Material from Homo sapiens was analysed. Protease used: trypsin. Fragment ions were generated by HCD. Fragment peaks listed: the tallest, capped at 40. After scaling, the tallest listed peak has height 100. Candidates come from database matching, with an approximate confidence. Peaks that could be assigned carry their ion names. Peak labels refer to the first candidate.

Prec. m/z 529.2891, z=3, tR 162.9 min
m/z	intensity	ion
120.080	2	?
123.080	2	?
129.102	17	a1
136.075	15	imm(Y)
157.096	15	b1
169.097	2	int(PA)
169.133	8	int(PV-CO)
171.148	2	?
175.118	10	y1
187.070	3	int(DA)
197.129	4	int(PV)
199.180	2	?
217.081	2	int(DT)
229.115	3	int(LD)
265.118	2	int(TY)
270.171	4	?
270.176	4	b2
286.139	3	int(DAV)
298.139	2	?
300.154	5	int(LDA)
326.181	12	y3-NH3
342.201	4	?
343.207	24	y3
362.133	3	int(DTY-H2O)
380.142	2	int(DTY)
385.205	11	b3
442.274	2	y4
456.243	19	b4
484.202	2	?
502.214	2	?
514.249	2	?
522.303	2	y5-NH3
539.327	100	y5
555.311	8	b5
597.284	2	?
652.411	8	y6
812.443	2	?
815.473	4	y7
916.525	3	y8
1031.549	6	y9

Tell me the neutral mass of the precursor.
1584.845 Da = 3 × (m/z − 1.00728).

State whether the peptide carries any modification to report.
Yes, record carbamylation on the N-terminus.

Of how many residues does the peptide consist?
A total of 14 residues.

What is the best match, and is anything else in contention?
- [Carbamyl]-LLDAVDTYIPVPAR - 0.99

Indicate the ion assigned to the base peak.
m/z 539.327, ion y5, the last 5 residues (PVPAR), charge 1+.

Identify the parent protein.
Elongation factor Tu, mitochondrial (TUFM, P49411), residues 242 to 255.